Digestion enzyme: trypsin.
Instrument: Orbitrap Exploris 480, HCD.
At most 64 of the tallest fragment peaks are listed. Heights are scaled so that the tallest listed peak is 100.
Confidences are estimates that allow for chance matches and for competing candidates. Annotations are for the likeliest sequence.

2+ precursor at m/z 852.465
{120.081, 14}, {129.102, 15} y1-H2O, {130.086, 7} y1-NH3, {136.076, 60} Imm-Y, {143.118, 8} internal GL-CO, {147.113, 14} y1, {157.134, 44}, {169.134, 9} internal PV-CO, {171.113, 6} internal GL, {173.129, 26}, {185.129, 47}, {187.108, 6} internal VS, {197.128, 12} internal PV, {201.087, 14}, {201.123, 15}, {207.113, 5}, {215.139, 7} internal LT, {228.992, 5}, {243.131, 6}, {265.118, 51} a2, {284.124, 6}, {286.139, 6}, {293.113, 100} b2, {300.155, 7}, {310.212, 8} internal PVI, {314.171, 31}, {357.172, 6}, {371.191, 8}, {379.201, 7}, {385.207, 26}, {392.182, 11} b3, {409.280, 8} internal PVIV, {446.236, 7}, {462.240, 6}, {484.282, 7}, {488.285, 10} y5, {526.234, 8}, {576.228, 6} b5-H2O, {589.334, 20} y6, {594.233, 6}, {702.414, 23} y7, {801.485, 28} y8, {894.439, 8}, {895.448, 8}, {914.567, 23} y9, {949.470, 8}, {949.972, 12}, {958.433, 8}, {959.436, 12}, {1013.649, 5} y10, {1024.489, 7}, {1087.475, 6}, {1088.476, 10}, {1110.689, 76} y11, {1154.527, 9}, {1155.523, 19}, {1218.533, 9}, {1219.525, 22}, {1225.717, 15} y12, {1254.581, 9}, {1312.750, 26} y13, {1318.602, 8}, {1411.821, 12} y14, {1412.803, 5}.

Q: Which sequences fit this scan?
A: YEVSDPVIVLTGNGLK
ID confidence: 99%
Another precursor seems to contribute: ALEAVMEGFEVM(+15.99)TMK (2+), giving 185.129 -> b2, 314.171 -> b3, 379.201 -> y3, 385.207 -> b4, 526.234 -> y4, 958.433 -> y8, 1087.475 -> y9